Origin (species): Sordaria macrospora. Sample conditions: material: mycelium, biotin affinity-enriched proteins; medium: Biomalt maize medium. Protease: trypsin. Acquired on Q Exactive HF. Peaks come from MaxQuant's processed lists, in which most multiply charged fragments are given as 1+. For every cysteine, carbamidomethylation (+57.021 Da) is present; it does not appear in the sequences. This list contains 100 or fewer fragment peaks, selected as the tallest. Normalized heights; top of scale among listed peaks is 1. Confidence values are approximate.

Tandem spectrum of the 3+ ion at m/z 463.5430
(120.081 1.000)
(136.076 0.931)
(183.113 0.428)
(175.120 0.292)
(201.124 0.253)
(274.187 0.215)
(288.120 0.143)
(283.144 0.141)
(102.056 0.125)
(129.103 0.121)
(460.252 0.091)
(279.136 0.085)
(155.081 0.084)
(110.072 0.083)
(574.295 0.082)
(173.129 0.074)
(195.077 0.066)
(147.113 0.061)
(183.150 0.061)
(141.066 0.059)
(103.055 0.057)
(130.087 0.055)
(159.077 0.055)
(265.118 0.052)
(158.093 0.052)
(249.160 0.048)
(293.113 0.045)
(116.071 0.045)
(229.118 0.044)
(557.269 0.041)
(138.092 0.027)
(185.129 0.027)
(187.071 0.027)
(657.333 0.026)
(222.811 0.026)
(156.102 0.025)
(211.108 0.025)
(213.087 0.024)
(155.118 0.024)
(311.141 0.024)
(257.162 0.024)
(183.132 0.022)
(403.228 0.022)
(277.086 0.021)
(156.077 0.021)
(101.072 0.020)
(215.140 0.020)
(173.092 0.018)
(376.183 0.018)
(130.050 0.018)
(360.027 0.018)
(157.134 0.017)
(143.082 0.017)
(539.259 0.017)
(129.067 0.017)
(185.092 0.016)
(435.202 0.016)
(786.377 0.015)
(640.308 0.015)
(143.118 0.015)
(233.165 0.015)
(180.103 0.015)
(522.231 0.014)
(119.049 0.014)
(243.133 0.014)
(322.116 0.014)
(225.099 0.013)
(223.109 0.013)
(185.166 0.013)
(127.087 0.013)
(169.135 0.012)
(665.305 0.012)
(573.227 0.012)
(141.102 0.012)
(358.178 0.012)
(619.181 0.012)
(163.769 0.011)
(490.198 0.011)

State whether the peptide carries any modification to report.
Yes. Present: oxidation on M6.

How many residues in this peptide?
It contains 11 residues.

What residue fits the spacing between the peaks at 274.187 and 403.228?
The gap comes to 129.041. The residue that fits is glutamate (E), residue mass 129.043.

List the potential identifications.
EVFYEM[Oxidation]NGEVR (near certain, 99%)

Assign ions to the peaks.
a1 (102.056) | imm F (120.081) | imm Y (136.076) | y1-NH3 (158.093) | internal GE-CO (159.077) | y1 (175.120) | internal GE (187.071) | a2 (201.124) | b2-H2O (211.108) | b2 (229.118) | y2-NH3 (257.162) | internal YE-CO (265.118) | y2 (274.187) | internal EM[Oxidation] (277.086) | y5-NH3^2+ (279.136) | internal FY-CO (283.144) | internal YE (293.113) | internal FY (311.141) | b3-H2O (358.178) | b3 (376.183) | y3 (403.228) | y4 (460.252) | b4 (539.259) | y5-NH3 (557.269) | y5 (574.295) | y6-CH4SO (657.333) | y7-CH4SO (786.377)

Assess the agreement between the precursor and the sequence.
From the calculated m/z, 463.5432, an error of -0.5 ppm follows.

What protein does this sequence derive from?
Pyruvate carboxylase (SMACR_05967, A0A8S8ZUM7), residues 1045 to 1055.